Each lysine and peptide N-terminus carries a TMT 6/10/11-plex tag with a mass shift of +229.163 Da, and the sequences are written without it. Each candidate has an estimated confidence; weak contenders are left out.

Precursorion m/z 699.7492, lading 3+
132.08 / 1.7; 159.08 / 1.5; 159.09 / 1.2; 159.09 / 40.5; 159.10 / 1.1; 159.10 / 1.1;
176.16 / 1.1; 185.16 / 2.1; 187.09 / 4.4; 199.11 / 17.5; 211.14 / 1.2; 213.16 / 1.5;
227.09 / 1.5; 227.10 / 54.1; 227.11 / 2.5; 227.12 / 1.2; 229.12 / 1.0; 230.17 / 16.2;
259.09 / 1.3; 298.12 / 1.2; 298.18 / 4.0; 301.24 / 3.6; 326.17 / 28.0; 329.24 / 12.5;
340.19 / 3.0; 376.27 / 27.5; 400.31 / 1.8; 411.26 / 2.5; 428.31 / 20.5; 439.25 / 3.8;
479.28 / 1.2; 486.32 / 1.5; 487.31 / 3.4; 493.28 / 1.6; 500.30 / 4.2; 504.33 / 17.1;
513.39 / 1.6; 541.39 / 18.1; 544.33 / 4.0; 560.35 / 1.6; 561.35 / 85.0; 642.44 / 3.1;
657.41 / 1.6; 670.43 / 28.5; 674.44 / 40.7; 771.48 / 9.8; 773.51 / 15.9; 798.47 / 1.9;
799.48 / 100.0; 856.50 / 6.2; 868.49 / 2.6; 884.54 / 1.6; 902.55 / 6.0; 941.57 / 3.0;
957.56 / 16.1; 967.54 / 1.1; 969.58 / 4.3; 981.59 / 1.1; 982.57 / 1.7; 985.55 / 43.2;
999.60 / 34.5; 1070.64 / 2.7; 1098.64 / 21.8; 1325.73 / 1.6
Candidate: VVIEEWLPEVLGQK
Match confidence: secure, 99%
Modifications: only the fixed ones; Chemical formula: C93[13C]8H163N19[15N]2O26; Calculated mass: 2096.2287 Da; Matched intensity: 93%; Precursor neutral mass: 2096.226 Da; Residues whose order the peaks leave open: none
Assigned peaks: y_1 = 376.27, y_2 = 504.33, y_3 = 561.35, y_4 = 674.44, y_5 = 773.51, y_6 = 902.55, y_7 = 999.60, y_7²⁺ = 500.30, b_1 = 329.24, b_2 = 428.31, b_3 = 541.39, b_4 = 670.43, b_5 = 799.48, b_6 = 985.55, b_7 = 1098.64, y_2-H2O = 486.32, y_2-NH3 = 487.31, y_3-NH3 = 544.33, y_4-NH3 = 657.41, y_6-H2O = 884.54, y_7-H2O = 981.59, y_7-NH3 = 982.57, b_6-H2O = 967.54, a_1 = 301.24, a_2 = 400.31, a_3 = 513.39, a_4 = 642.44, a_5 = 771.48, a_6 = 957.56, a_7 = 1070.64, internal-VI-CO = 185.16, internal-PE-CO = 199.11, internal-LP = 211.14, internal-VI = 213.16, internal-PE = 227.10, internal-EV = 229.12, internal-EE = 259.09, internal-PEV = 326.17, internal-LPE = 340.19, internal-LPEV = 439.25, imm(W) = 159.09, tag ion = 230.17

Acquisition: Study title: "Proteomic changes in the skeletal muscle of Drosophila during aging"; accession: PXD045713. Source species: Drosophila melanogaster. The sample: run type: fraction series; strain: w1118; material: thorax (skeletal muscle), male; mixed conditions: age 1 week and 8 weeks; fraction: 3. Cleaved with trypsin. Measured on Orbitrap Fusion (HCD).